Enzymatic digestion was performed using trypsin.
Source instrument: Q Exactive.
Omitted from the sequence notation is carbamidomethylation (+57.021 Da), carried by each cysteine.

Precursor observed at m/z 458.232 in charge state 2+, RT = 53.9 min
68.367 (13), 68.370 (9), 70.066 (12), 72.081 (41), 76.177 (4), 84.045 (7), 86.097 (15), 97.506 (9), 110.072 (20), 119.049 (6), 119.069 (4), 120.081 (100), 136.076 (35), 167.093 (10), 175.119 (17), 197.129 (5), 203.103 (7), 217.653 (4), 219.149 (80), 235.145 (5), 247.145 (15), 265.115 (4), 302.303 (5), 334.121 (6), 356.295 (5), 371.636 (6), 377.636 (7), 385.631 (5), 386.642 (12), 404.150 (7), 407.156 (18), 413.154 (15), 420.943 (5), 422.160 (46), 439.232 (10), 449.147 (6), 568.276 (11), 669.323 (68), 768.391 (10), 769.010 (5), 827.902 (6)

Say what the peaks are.
175.119 is y(1), 439.232 is y(3), 568.276 is y(4), 669.323 is y(5), 768.391 is y(6), 247.145 is b(2), 219.149 is a(2), 72.081 is immonium V, 84.045 is immonium E-H2O, 120.081 is immonium F, 136.076 is immonium Y

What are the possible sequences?
FVTETYR (0.99)